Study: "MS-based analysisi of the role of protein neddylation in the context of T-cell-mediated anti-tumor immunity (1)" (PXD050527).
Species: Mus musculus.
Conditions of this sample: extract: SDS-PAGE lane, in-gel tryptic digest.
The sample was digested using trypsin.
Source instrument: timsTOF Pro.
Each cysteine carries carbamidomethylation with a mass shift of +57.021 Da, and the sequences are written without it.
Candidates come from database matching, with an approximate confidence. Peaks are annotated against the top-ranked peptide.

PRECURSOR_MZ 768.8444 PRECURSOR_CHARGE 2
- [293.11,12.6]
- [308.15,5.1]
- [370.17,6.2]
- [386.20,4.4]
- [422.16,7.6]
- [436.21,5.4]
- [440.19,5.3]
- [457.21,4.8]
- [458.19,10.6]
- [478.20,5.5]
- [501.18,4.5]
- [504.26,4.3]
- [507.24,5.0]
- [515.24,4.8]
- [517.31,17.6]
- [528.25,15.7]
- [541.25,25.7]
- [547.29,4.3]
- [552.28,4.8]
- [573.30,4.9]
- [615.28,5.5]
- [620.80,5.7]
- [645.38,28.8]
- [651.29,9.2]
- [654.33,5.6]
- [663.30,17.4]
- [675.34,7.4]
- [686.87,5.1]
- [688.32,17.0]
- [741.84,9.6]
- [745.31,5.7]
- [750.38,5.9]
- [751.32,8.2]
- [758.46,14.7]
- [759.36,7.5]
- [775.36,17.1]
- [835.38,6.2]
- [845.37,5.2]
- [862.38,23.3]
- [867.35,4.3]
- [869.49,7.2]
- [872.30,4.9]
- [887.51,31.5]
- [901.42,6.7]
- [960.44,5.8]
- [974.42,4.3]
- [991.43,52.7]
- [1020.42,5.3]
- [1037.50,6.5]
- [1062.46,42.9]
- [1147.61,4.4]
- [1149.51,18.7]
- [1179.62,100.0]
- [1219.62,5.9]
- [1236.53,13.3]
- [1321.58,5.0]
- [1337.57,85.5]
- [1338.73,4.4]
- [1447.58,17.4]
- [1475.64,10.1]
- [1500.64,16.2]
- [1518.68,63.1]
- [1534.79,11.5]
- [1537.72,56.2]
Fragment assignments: 541.25 = y4 | 688.32 = y5 +F | 775.36 = y6 +S | 862.38 = y7 +S | 991.43 = y8 +E | 1062.46 = y9 +A | 1149.51 = y10 +S | 1236.53 = y11 +S | 1337.57 = y12 +T | 845.37 = y7-NH3 | 370.17 = b4-H2O | 457.21 = b5-H2O | 458.19 = b5-NH3 | 528.25 = b6-H2O | 745.31 = b8-NH3
Match: AQTSSAESSFSFCK
Confidence: 99%
Formula: C64H97N17O25S
Calculated monoisotopic mass: 1535.6562 Da
Source protein: Mitotic spindle assembly checkpoint protein MAD1 (Mad1l1, Q9WTX8)
Position in protein: 482-495
Organism: Mus musculus